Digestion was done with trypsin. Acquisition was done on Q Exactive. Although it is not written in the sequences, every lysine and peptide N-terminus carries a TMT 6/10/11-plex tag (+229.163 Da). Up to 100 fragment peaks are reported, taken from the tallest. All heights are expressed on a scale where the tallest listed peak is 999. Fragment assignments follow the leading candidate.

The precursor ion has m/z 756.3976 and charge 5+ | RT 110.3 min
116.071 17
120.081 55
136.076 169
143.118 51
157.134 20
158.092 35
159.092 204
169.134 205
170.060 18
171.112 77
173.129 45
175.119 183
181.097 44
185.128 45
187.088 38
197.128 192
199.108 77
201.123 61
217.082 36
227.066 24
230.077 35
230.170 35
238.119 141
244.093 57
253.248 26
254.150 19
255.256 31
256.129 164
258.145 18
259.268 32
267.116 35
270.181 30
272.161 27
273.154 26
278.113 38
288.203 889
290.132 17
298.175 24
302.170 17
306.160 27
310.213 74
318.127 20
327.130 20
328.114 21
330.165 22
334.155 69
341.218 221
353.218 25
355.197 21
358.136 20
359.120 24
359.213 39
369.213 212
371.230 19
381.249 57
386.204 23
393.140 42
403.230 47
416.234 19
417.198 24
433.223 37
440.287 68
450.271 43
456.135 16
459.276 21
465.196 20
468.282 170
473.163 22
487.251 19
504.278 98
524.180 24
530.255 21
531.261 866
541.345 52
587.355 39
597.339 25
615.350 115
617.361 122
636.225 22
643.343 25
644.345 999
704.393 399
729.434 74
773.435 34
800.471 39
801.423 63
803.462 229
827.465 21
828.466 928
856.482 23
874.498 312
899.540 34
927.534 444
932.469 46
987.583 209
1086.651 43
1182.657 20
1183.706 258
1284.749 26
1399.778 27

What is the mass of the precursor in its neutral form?
With 1.00728 as the proton mass, (m/z − 1.00728) × 5 = 3776.952 Da.

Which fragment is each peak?
mz,ion
175.119,y1 +R
288.203,y2 +I
403.230,y3 +D
504.278,y4 +T
617.361,y5 +L
704.393,y6 +S
803.462,y7 +V
874.498,y8 +A
987.583,y9 +I
1086.651,y10 +V
1183.706,y11 +P
1284.749,y12 +T
1399.778,y13 +D
359.213,b1 +E
416.234,b2 +G
531.261,b3 +D
644.345,b4 +I
828.466,b6 +IA
927.534,b7 +V
1182.657,b10 +PTG
158.092,y1-NH3
386.204,y3-NH3
487.251,y4-NH3
856.482,y8-H2O
800.471,a6
899.540,a7
143.118,internal AV-CO
157.134,internal IA-CO
169.134,internal VP-CO
171.112,internal AV
173.129,internal SL-CO
181.097,internal PT-H2O
185.128,internal IA
197.128,internal VP
199.108,internal PT
201.123,internal SL
217.082,internal DT
230.077,internal ND
238.119,internal PTG-H2O
244.093,internal DQ
254.150,internal TGI-H2O
256.129,internal PTG
258.145,internal AVS
270.181,internal GIV
272.161,internal TGI
278.113,internal YN
290.132,internal WM-CO
298.175,internal VPT
302.170,internal SLT
306.160,internal FW-CO
310.213,internal PVI
318.127,internal WM
330.165,internal LTD
334.155,internal FW
355.197,internal VPTG
358.136,internal NDQ
359.120,internal DQD
369.213,internal AVPT
371.230,internal TGIV
381.249,internal IAVP
393.140,internal YND
417.198,internal SLTD
433.223,internal VFW
465.196,internal FWM
468.282,internal PTGIV
473.163,internal NDQD
524.180,internal MYND
615.350,internal PTGIVF
120.081,imm. F
136.076,imm. Y
159.092,imm. W
230.170,tag ion

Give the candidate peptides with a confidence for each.
EGDIIAVPTGIVFWMYNDQDTPVIAVSLTDIR 0.99

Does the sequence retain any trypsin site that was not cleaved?
Missed sites: 0.

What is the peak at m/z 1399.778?
Identity of m/z 1399.778: y13 - the last 13 residues (DTPVIAVSLTDIR), charge 1+.

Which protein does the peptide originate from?
Legumin A2 (LEGA2, P15838, Pisum sativum), residues 138 to 169 (other genes whose proteins hold it: 4).

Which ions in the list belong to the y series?
y1, y2, y3, y4, y5, y6, y7, y8, y9, y10, y11, y12 and y13.